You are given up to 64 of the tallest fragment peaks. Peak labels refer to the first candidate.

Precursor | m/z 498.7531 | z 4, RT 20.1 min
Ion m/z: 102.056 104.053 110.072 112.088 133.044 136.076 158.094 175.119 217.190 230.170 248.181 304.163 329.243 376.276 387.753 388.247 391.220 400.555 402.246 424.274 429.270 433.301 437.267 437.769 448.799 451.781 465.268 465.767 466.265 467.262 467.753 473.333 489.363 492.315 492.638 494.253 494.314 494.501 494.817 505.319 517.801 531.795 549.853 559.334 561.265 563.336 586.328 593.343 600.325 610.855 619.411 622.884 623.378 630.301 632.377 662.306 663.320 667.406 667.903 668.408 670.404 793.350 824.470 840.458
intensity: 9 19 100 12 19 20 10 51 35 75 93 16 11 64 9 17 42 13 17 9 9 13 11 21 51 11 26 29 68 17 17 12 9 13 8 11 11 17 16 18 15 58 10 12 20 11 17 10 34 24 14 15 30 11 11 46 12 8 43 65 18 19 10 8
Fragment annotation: [(175.119, "y1+ +R"), (304.163, "y2+ +E"), (561.265, "y4+ +QE"), (662.306, "y5+ +T"), (793.350, "y6+ +M"), (451.781, "b3++ +(tmt)-EK(tmt)W"), (531.795, "b4++ +C(cam)"), (600.325, "b5++ +H"), (400.555, "b5+++"), (158.094, "y1-NH3+"), (494.253, "precursor-H2O++++"), (494.501, "precursor-NH3++++"), (102.056, "immonium E"), (104.053, "immonium M"), (110.072, "immonium H"), (112.088, "immonium R-NH3"), (133.044, "immonium C(cam)"), (230.170, "cleaved tag")]
Best match: (tmt)-EK(tmt)WC(cam)HMTQEER
Confidence: high, 99%
Runners-up: none found
Molecular formula: C79[13C]8H136N22[15N]2O25S2
Monoisotopic mass: 1990.9759 Da
Precursor mass error: +3.7 ppm
Matched intensity: 35%
Bond coverage: 7 of 10
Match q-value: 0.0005
From protein: SBF1/SBF2 domain-containing protein (6430548M08Rikl, A6IZL7)
Protein's organism: Rattus norvegicus
Precursor neutral mass: 1990.983 Da

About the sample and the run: Derived from Rattus norvegicus. Experimental condition: material: adenohypophysis; multiplexed conditions: negative control and GnRH (gonadorelin) treated. The protein sample was treated with trypsin for digestion. The peptide ions were fragmented by HCD; the mass spectrometer was Q Exactive HF.